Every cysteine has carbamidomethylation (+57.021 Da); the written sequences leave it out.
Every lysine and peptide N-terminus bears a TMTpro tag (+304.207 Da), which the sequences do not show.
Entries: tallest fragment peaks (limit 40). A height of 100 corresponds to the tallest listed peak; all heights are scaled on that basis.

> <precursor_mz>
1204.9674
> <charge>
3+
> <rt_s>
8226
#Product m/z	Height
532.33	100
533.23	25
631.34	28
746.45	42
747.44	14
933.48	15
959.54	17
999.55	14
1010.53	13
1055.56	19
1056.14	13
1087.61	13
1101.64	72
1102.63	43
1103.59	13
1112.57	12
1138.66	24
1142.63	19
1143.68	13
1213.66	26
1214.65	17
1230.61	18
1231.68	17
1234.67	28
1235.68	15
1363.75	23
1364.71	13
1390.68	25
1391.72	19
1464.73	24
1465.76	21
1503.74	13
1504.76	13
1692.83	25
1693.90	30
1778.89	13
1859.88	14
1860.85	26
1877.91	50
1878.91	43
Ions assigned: y9 (933.48), y11 (1101.64), y12 (1230.61), y13 (1390.68), y14 (1503.74), b4 (746.45), b8 (1142.63), b9 (1213.66), b19++ (1055.56), b20++ (1112.57), b4 isotope (747.44), y11 isotope (1102.63), b8 isotope (1143.68), b9 isotope (1214.65), y12 isotope (1231.68), y13 isotope (1391.72), y14 isotope (1504.76)
Call: LQAEPGIEAPSGTEAGALLLCEPAGPVYTAGLR
How sure: good
Monoisotopic mass: 3611.8830 Da
Precursor mass error: -0.7 ppm
Matched intensity: 40%
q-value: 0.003
Protein: Octanoyl-[acyl-carrier-protein]:protein N-octanoyltransferase LIPT2, mitochondrial (LIPT2, A6NK58)
Protein's organism: Homo sapiens
Observed mass: 3611.880 Da
Order not shown by the fragments: L1-E4, P5-E8, P10-L19, P23-A24, G25-R33

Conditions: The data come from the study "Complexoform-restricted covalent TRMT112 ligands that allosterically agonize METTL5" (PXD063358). Organism: Homo sapiens. Recorded for this sample: strain: Ramos; material: cells; extract: streptavidin enrichment of probe-labelled proteins (protein-directed ABPP); method: TMT multiplex, MS3, Orbitrap; multiplexed conditions: DMSO or competitors FWG-1A, FWG-1B, FWG-2A, FWG-2B (50 µM, 3 h) followed by alkyne probes FWG-3A, FWG-3B, FWG-4A, FWG-4B (10 µM, 1 h); fraction: 06. Proteins were proteolysed with trypsin. Fragmented using CID. Fragment tolerance: 0.5 m/z.